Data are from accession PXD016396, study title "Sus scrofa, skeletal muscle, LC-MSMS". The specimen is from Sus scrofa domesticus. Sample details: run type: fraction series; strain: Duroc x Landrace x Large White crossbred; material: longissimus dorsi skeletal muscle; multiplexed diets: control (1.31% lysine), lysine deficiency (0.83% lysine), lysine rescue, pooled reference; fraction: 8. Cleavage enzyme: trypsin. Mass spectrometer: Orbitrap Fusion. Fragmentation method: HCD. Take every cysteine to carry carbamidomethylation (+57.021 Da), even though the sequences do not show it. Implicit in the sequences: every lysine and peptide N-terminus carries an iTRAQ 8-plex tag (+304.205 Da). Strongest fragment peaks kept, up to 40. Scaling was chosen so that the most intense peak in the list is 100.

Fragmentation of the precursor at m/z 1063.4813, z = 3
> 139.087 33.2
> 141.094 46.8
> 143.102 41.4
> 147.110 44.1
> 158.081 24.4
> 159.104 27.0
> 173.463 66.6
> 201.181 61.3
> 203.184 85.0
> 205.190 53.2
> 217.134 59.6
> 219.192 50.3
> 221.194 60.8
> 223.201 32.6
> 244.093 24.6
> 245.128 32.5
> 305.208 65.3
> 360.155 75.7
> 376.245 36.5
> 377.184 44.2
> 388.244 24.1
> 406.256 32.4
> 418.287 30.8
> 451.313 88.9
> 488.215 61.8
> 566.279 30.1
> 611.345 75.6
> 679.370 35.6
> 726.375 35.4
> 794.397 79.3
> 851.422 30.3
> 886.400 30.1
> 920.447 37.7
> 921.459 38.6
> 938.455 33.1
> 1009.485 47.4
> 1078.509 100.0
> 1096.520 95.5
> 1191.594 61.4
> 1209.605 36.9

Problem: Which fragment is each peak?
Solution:
- 451.313: y1 +K
- 611.345: y2 +C
- 726.375: y3 +D
- 886.400: y4 +C
- 406.256: b1 +T
- 566.279: b2 +C
- 679.370: b3 +L
- 794.397: b4 +D
- 851.422: b5 +G
- 938.455: b6 +S
- 1009.485: b7 +A
- 1096.520: b8 +S
- 1209.605: b9 +I
- 920.447: b6-H2O
- 1078.509: b8-H2O
- 1191.594: b9-H2O
- 217.134: int. PF-CO
- 244.093: int. DQ
- 245.128: int. PF
- 360.155: int. PFD

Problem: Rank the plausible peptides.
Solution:
- TCLDGSASIPFDQVNDDYCDCK (very strong)

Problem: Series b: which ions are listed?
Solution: b1, b2, b3, b4, b5, b6, b7, b8 and b9.

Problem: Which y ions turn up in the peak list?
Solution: y1, y2, y3 and y4.